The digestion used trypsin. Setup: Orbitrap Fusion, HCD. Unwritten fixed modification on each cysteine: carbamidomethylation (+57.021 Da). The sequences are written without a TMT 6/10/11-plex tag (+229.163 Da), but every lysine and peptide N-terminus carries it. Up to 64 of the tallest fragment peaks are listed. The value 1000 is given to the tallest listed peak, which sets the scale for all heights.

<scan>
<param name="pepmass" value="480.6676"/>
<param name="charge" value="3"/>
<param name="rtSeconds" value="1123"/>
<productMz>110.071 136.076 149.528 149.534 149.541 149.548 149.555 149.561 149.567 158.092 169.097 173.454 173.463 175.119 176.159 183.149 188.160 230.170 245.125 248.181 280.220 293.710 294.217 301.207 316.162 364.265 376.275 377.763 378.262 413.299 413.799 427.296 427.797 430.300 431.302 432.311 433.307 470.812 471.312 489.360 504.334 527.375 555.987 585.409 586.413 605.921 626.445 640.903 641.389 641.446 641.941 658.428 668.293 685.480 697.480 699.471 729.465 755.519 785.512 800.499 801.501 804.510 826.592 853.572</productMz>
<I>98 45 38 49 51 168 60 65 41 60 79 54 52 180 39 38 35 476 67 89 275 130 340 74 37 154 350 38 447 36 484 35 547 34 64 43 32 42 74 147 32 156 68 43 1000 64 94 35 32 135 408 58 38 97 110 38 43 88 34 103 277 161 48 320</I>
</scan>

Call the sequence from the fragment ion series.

Given a precursor m/z of 480.6676 and a charge of 3+, the neutral mass equals 1438.981 Da.

y series, read from the C-terminus, beginning at water plus a proton (19.018):
y1 376.275: +357.257 = K(+229.16)
y2 489.360: +113.085 = L/I
y3 586.413: +97.053 = P
y4 685.480: +99.067 = V
y6 853.572: +168.092 = a gap (could be A + P, in either order)
Going from the last y ion to the whole peptide (MH+): 586.42 = K(+229.16) with the terminal +229.16

What the steps support is K<168.092>VPLK; they leave the rest open. Mass does not tell L from I, so L stands for either.

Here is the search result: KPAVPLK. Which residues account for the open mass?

Gap 168.092 -> PA (168.090)
The peptide's calculated mass is 1438.984 Da.

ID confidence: 98%
Matched peaks: 169.097 int. PA, 230.170 tag ion, 293.710 y3++, 294.217 b1++, 376.275 y1, 378.262 b3++, 427.797 b4++, 489.360 y2, 586.413 y3, 685.480 y4, 755.519 b3, 853.572 y6